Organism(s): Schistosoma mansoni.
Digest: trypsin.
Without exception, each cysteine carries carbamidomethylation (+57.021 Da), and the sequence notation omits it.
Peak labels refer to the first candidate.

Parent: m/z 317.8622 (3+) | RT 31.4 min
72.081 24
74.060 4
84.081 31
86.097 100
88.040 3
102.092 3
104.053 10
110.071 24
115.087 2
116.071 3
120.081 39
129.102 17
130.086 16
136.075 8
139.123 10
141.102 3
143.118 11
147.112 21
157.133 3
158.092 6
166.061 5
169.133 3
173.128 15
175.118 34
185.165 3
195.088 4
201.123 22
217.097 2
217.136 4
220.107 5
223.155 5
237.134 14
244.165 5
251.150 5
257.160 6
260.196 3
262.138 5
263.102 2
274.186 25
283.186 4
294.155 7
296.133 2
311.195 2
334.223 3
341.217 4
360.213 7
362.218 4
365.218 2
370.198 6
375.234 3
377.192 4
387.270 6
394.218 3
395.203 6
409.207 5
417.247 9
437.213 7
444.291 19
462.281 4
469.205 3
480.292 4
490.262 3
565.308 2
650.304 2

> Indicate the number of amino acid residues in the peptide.
The peptide is 9 residues long.

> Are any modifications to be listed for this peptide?
Negative.

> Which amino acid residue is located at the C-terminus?
Arginine [R].

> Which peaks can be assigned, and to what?
175.118 y1 +R, 274.186 y2 +V, 387.270 y3 +L, 444.291 y4 +G, 237.134 b2 +VH, 294.155 b3 +G, 395.203 b4 +T, 565.308 b6 +LG, 158.092 y1-NH3, 257.160 y2-NH3, 377.192 b4-H2O, 195.088 internal-HG, 296.133 internal-HGT, 72.081 imm. V, 74.060 imm. T, 86.097 imm. L/I, 110.071 imm. H

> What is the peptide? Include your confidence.
VHGTLGLVR
Est. probability: 0.99